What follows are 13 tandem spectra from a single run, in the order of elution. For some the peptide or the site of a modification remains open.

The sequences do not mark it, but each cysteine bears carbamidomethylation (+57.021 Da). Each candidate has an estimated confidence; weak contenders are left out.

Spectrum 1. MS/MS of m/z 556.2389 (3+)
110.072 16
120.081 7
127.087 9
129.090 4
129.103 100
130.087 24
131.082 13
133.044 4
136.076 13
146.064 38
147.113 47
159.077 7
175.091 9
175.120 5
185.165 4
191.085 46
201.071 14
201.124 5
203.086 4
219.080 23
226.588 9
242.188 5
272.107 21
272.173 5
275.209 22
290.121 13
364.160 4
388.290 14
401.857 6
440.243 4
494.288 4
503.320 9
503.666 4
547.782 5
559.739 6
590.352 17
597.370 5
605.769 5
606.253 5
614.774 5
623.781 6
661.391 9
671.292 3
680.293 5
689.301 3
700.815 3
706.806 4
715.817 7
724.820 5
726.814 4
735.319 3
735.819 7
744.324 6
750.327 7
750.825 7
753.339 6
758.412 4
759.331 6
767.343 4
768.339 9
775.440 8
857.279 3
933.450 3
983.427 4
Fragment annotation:
  147.113 y1 +K
  275.209 y2 +K
  388.290 y3 +L
  503.320 y4 +D
  590.352 y5 +S
  661.391 y6 +A
  775.440 y7 +N
  623.781 y12^2
  689.301 y13^2 +M
  724.820 y14^2 +A
  768.339 y15^2 +S
  219.080 b2 +MS
  290.121 b3 +A
  129.103 y1-H2O
  130.087 y1-NH3
  758.412 y7-NH3
  614.774 y12-H2O^2
  680.293 y13-H2O^2
  715.817 y14-H2O^2
  759.331 y15-H2O^2
  201.071 b2-H2O
  272.107 b3-H2O
  191.085 a2
  131.082 SA-CO internal
  159.077 SA internal
  175.091 AM-CO internal
  203.086 AM internal
  242.188 LK internal
First choice: MSAMSSASDNASDLKK with an aluminium ion in place of three protons (+23.958 Da); the site is not settled
Probability correct: 90%

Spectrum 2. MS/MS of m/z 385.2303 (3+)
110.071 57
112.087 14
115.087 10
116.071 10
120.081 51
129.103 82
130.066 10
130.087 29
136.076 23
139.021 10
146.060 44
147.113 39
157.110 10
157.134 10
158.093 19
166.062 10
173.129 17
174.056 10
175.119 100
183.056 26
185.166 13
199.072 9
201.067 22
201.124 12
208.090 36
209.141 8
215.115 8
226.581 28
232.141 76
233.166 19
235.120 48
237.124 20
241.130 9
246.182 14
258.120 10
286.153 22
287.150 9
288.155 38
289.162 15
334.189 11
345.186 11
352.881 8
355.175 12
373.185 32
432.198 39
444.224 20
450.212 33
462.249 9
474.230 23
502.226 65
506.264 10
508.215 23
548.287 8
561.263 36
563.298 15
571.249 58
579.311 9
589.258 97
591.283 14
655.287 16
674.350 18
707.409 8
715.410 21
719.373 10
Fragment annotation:
  147.113 y1 +K
  246.182 y2 +V
  579.311 y5 +DFA
  707.409 y6 +K
  352.881 y9^3 +HVI
  235.120 b2 +PH
  334.189 b3 +V
  129.103 y1-H2O
  130.087 y1-NH3
  110.071 imm. H
  120.081 imm. F
First choice: PHVIKDFAVK
Probability correct: 85%
Monoisotopic mass: 1152.6655 Da
Precursor mass error: +3.1 ppm
Bond coverage: 7 of 9

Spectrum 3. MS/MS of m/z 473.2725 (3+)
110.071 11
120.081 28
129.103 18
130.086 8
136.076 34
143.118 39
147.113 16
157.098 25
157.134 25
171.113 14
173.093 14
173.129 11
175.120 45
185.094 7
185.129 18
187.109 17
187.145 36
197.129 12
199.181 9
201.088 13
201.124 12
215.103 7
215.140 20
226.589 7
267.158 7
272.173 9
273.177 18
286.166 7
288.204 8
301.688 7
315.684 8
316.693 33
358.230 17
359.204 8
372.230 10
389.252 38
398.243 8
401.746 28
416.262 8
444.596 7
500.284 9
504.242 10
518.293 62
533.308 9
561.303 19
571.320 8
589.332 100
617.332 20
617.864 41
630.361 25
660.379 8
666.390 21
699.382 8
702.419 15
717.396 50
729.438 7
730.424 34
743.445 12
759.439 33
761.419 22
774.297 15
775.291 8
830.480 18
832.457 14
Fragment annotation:
  175.120 y1 +R
  288.204 y2 +L
  389.252 y3 +T
  730.424 y7
  185.129 b2 +LA
  589.332 b5 +QYI
  372.230 y3-NH3
  571.320 b5-H2O
  157.134 a2
  136.076 imm. Y
First choice: LAQYIPLNGGTLR selected as M+2
Probability correct: 95%
Monoisotopic mass: 1414.7932 Da
Bond coverage: 6 of 12

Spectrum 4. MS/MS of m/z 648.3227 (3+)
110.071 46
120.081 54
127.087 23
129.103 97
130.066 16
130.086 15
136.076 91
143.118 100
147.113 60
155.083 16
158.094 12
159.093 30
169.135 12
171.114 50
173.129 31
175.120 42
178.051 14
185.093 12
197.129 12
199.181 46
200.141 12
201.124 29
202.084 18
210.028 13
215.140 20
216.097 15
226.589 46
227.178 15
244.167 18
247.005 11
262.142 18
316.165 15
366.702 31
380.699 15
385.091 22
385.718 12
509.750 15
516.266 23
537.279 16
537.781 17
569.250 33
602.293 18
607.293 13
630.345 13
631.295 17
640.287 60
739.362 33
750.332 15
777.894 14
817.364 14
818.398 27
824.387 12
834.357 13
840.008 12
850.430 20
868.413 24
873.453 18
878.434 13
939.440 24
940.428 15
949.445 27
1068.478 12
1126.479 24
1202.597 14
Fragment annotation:
  175.120 y1 +R
  569.250 y4 +YCA
  640.287 y5 +A
  739.362 y6 +V
  868.413 y7 +E
  939.440 y8 +A
  1068.478 y9 +E
  516.266 b5
  380.699 b7^2 +PF
  537.279 b10^2 +LEA
  1202.597 b11 +E
  158.094 y1-NH3
  110.071 imm. H
  120.081 imm. F
  136.076 imm. Y
  537.781 b10^2 iso1
First choice: LAHGHPFLEAEVAYCAR selected as M+2
Probability correct: 99%
Monoisotopic mass: 1939.9363 Da
Bond coverage: 9 of 16
Organism: Arabidopsis thaliana

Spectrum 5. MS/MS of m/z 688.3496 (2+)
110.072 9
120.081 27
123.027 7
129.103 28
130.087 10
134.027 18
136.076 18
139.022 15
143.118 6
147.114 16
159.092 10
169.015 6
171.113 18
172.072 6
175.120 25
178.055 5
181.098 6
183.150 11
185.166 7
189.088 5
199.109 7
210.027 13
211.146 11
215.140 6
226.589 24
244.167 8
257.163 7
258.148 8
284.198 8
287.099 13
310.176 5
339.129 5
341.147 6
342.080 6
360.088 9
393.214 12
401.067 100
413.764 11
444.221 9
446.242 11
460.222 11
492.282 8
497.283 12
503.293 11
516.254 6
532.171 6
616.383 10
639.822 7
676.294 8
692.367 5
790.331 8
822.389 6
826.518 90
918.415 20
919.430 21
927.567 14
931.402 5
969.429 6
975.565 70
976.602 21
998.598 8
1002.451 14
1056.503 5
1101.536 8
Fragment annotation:
  147.114 y1 +K
  969.429 y8
  639.822 y11^2 +PLV
  931.402 b8
  1002.451 b9 +A
  1101.536 b10 +V
  129.103 y1-H2O
  130.087 y1-NH3
  257.163 y2-H2O
  258.148 y2-NH3
  120.081 imm. F
First choice: PPLVCCFGAVQK
Probability correct: 80%

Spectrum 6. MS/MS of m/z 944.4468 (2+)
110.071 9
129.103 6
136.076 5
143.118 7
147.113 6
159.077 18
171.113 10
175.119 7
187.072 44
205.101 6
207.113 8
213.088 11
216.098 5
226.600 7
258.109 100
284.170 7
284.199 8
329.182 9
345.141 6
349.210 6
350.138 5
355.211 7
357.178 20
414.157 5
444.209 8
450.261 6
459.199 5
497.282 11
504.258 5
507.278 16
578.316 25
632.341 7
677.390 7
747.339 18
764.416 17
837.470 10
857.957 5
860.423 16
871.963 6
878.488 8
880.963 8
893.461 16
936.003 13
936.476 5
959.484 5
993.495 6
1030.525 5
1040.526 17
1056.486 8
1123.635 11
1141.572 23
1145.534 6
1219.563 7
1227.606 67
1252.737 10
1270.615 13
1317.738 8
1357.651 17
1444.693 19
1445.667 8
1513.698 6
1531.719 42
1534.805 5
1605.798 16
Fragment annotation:
  147.113 y1 +K
  349.210 y3 +TT
  450.261 y4 +T
  507.278 y5 +G
  578.316 y6 +A
  677.390 y7 +V
  764.416 y8 +S
  893.461 y9 +E
  1040.526 y10 +F
  1141.572 y11 +T
  1270.615 y12 +E
  1357.651 y13 +S
  1444.693 y14 +S
  1531.719 y15 +S
  187.072 b2 +DA
  258.109 b3 +A
  357.178 b4 +V
  444.209 b5 +S
  129.103 y1-H2O
  1513.698 y15-H2O
  159.077 a2
  329.182 a4
  143.118 AV-CO internal
  171.113 AV internal
First choice: DAAVSSSETFESVAGTTTK
Probability correct: 99%
Monoisotopic mass: 1886.8745 Da
Precursor mass error: +2.4 ppm
Bond coverage: 16 of 18

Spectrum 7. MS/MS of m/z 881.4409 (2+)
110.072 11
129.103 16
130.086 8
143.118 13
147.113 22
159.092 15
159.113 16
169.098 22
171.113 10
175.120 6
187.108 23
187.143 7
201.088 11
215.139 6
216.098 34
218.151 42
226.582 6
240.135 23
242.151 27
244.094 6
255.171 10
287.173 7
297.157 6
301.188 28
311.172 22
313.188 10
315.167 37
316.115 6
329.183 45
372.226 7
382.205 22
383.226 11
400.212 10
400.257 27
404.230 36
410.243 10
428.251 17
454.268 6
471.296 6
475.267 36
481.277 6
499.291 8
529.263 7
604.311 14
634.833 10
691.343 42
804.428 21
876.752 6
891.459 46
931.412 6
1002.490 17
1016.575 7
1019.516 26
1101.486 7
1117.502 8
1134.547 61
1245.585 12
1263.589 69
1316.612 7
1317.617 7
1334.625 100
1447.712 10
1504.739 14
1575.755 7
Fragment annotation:
  147.113 y1 +K
  218.151 y2 +A
  404.230 y3 +W
  475.267 y4 +A
  604.311 y5 +E
  691.343 y6 +S
  804.428 y7 +L
  891.459 y8 +S
  1019.516 y9 +Q
  1134.547 y10 +N(deam)
  1263.589 y11 +E
  1334.625 y12 +A
  1447.712 y13 +L
  1504.739 y14 +G
  1575.755 y15 +A
  187.108 b2 +VS
  315.167 b4 +AG
  428.251 b5 +L
  499.291 b6 +A
  129.103 y1-H2O
  130.086 y1-NH3
  1002.490 y9-NH3
  1245.585 y11-H2O
  1316.612 y12-H2O
  169.098 b2-H2O
  240.135 b3-H2O
  297.157 b4-H2O
  410.243 b5-H2O
  481.277 b6-H2O
  159.113 a2
  287.173 a4
  400.257 a5
  471.296 a6
  143.118 GL-CO internal
  171.113 GL internal
  201.088 AE internal
  216.098 QS internal
  242.151 AGL internal
  244.094 N(deam)Q internal
  311.172 QSL-H2O internal
  313.188 AGLA internal
  316.115 AEN(deam) internal
  329.183 QSL internal
  159.092 imm. W
  1317.617 y12-H2O iso1
First choice: VSAGLAEN(deam)QSLSEAWAK
Probability correct: 98%
Monoisotopic mass: 1760.8581 Da
Precursor mass error: +5.2 ppm
Bond coverage: 15 of 16
Organism: Arabidopsis thaliana

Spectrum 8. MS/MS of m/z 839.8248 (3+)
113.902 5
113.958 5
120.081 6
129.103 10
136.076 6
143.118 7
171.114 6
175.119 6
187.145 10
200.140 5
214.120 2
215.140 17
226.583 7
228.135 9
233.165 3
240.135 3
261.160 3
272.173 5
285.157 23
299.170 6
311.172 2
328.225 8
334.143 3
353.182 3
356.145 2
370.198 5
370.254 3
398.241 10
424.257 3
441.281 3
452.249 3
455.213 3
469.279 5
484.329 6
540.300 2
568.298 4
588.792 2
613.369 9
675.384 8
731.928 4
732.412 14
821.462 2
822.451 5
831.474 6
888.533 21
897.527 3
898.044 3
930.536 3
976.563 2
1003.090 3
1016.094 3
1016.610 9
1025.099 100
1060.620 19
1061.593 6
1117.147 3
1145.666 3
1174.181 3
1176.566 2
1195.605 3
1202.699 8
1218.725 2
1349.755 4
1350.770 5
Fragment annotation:
  175.119 y1 +R
  675.384 y7
  732.412 y8 +G
  831.474 y9 +V
  930.536 y10 +V
  897.527 y18^2
  976.563 y20^2 +GT
  1025.099 y21^2 +P
  1060.620 y22^2 +A
  1117.147 y23^2 +L
  1174.181 y24^2 +N
  171.114 b2 +AV
  285.157 b3 +N
  398.241 b4 +L
  469.279 b5 +A
  821.462 b9
  613.369 y13-H2O^2
  888.533 y18-H2O^2
  1016.094 y21-H2O^2
  452.249 b5-NH3
  143.118 a2
  441.281 a5
  187.145 TL-CO internal
  200.140 NL-CO internal
  214.120 VN internal
  215.140 TL internal
  228.135 NL internal
  353.182 PGTP internal
First choice: AVNLAPGTPVRPTSILVVGATGTLGR
Probability correct: 90%
Monoisotopic mass: 2516.4439 Da
Precursor mass error: +3.5 ppm
Bond coverage: 12 of 25

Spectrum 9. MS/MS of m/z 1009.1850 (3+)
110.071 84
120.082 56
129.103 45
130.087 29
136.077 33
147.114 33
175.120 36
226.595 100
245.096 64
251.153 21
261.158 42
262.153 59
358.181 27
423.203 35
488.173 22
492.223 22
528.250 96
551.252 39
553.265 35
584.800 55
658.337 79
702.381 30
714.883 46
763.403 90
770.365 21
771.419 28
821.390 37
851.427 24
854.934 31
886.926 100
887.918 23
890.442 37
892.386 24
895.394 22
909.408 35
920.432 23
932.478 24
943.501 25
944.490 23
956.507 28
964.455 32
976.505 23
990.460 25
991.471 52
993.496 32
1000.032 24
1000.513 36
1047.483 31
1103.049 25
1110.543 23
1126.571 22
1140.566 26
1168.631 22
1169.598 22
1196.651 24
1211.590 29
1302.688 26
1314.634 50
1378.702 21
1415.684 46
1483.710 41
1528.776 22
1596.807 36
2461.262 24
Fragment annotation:
  147.114 y1 +K
  553.265 y5
  763.403 y7 +PI
  993.496 y9 +TE
  1140.566 y10 +F
  1211.590 y11 +A
  1483.710 y14 +SGQ
  1596.807 y15 +L
  423.203 b4
  551.252 b6 +GA
  821.390 b10
  528.250 b12^2 +PH
  584.800 b13^2 +L
  658.337 b14^2 +F
  714.883 b15^2 +L
  771.419 b16^2 +L
  129.103 y1-H2O
  130.087 y1-NH3
  976.505 y18-H2O^2
  110.071 imm. H
  120.082 imm. F
First choice: GDIHGAGAAAPHLFLLSGQAFTEPIGFSDK selected as M+1
Probability correct: 90%
Monoisotopic mass: 3023.5141 Da
Bond coverage: 14 of 29

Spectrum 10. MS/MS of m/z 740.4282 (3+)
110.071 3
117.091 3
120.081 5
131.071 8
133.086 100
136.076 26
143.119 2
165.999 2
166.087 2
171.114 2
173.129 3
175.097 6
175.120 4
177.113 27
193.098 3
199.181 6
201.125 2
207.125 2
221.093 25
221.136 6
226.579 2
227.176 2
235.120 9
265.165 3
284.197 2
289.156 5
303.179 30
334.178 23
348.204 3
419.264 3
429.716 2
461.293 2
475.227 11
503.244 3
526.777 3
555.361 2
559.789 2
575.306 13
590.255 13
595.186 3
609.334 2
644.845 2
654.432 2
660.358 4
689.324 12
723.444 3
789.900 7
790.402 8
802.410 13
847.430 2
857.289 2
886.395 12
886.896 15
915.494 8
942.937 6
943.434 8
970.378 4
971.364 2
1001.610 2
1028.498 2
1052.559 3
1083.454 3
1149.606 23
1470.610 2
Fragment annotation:
  175.120 y1 +R
  555.361 y5
  654.432 y6 +V
  1001.610 y9 +AYL
  429.716 b8^2
  503.244 b9^2 +F
  559.789 b10^2 +L
  609.334 b11^2 +V
  644.845 b12^2 +A
  110.071 imm. H
  120.081 imm. F
  136.076 imm. Y
First choice: VVQHEAGHFLVAYLVGILPR selected as M+1
Probability correct: 80%

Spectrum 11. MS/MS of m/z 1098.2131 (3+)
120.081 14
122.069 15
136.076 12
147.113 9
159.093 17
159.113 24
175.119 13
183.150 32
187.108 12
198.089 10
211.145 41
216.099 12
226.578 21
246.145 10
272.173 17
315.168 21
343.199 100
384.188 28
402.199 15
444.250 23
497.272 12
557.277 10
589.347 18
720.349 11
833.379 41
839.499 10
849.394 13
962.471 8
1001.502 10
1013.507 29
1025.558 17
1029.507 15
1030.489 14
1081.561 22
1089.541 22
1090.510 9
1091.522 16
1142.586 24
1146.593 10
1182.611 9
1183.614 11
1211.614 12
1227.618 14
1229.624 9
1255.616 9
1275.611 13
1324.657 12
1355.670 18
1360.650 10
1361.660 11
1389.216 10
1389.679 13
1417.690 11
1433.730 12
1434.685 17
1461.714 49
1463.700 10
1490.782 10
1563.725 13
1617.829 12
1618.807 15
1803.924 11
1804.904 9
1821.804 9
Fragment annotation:
  175.119 y1 +R
  272.173 y2 +P
  589.347 y5 +GFL
  839.499 y7 +HL
  1025.558 y9 +GE
  1227.618 y11 +SD
  1355.670 y12 +Q
  1617.829 y14 +YV
  1089.541 y20^2
  1324.657 y24^2
  187.108 b2 +SV
  315.168 b3 +Q
  402.199 b4 +S
  1001.502 b9
  1417.690 b13
  343.199 y6-NH3^2
  1030.489 y19-NH3^2
  384.188 b4-H2O
  497.272 b5-H2O
  159.113 a2
  1389.679 a13
  120.081 imm. F
  136.076 imm. Y
First choice: SVQSIEVEEITDSGSIYVQSDGEHLGFLPR selected as M+1
Probability correct: 90%
Monoisotopic mass: 3290.5943 Da
Bond coverage: 15 of 29
Organism: Arabidopsis thaliana

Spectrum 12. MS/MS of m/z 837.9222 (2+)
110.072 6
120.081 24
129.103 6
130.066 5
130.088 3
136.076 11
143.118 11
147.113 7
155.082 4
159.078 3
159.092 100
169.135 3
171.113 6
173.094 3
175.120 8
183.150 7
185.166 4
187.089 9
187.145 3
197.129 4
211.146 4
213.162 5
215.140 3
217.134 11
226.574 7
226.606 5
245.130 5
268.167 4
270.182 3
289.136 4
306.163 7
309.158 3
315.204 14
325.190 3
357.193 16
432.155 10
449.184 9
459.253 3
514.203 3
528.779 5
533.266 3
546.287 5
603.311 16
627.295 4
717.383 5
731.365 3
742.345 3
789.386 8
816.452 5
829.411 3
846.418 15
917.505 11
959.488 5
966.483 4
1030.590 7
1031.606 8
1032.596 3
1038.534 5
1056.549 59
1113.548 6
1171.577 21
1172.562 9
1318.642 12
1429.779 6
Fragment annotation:
  147.113 y1 +K
  315.204 y3 +PA
  459.253 y5 +GS
  546.287 y6 +S
  603.311 y7 +G
  789.386 y8 +W
  846.418 y9 +G
  959.488 y10 +L
  1056.549 y11 +P
  528.779 y11^2
  1171.577 y12 +D
  1318.642 y13 +F
  171.113 b2 +GL
  357.193 b3 +W
  129.103 y1-H2O
  130.088 y1-NH3
  1038.534 y11-H2O
  143.118 a2
  183.150 PL-CO internal
  211.146 PL internal
  268.167 PLG internal
  449.184 WFD internal
  120.081 imm. F
  159.092 imm. W
First choice: GLWFDPLGWGSGSPAK
Probability correct: 99%
Monoisotopic mass: 1673.8202 Da
Precursor mass error: +5.8 ppm
Bond coverage: 12 of 15

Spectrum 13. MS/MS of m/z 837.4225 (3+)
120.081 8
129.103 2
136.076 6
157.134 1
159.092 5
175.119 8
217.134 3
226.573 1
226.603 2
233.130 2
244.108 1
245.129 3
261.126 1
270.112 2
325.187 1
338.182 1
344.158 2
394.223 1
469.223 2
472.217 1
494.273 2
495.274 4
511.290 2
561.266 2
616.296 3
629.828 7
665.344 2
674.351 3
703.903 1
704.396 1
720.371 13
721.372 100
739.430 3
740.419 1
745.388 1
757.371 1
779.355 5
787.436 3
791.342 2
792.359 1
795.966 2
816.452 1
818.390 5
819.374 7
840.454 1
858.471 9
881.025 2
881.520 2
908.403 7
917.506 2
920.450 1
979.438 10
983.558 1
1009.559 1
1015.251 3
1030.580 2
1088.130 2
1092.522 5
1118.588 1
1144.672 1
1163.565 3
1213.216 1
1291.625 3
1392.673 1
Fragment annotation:
  175.119 y1 +R
  338.182 y2 +Y
  469.223 y3 +M
  616.296 y4 +F
  779.355 y5 +Y
  908.403 y6 +E
  979.438 y7 +A
  1092.522 y8 +L
  1163.565 y9 +A
  1291.625 y11 +GA
  1392.673 y12 +T
  511.290 b5
  674.351 b6 +Y
  787.436 b7 +L
  858.471 b8 +A
  1118.588 b10 +PY
  226.603 y3-NH3^2
  818.390 y14-NH3^2
  840.454 b8-H2O
  561.266 PYTGAA internal
  120.081 imm. F
  136.076 imm. Y
First choice: PATLQYLAPYTGAALAEYFMYR
Probability correct: 99%
Monoisotopic mass: 2509.2352 Da
Precursor mass error: +4.2 ppm
Bond coverage: 15 of 21
Organism: Arabidopsis thaliana

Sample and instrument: The sample originates from Arabidopsis thaliana. The study asks how state transitions affect thylakoid protein turnover in Arabidopsis. In vivo 15N labelling was used to measure turnover rates in wild type Col-0 and in stn7-1 and tap38-1 knockout mutants, which are locked in State I and State II respectively. Only two wild-type runs, at labelling time points T0 and T1, are present here. Experimental condition: strain: Col-0; genotype: wild type; treatment: 15N metabolic labelling. Proteins were subjected to digestion with trypsin. The spectra come from Orbitrap Exploris 240, and fragmentation was by HCD.